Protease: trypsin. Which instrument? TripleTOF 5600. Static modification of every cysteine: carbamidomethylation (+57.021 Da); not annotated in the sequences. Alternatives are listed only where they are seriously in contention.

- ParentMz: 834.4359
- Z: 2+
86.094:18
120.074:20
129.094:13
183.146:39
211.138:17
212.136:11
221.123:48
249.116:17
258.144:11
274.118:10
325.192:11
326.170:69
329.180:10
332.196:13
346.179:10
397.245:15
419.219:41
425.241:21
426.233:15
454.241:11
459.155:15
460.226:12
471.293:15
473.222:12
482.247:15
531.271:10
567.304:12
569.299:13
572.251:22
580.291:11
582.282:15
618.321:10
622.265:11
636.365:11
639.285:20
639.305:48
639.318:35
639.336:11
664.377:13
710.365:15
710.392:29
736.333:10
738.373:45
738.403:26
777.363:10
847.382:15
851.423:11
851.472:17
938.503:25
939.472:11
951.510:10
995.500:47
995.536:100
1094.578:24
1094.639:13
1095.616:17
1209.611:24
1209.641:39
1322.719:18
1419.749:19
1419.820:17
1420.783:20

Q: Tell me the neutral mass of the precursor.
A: Computed: 1666.857 Da. Method: (m/z − 1.00728) × 2.

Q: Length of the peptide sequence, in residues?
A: Its length is 16 residues.

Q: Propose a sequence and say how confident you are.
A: TFPLDVGSIVGYSGQK
Confidence: very high, 99%

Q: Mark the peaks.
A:
86.094,L/I immonium
221.123,a2
258.144,y2-17
326.170,internal PLD
332.196,y3
346.179,b3
419.219,y4
425.241,internal PLDV
426.233,y8^2
582.282,y5
639.305,y6
710.365,y14^2
738.373,y7
851.472,y8
938.503,y9
995.500,y10
1094.578,y11
1209.611,y12
1322.719,y13
1419.749,y14

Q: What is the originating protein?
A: Prolyl endopeptidase (PREP, P48147), residues 374 to 389.

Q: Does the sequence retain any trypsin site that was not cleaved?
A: No missed sites.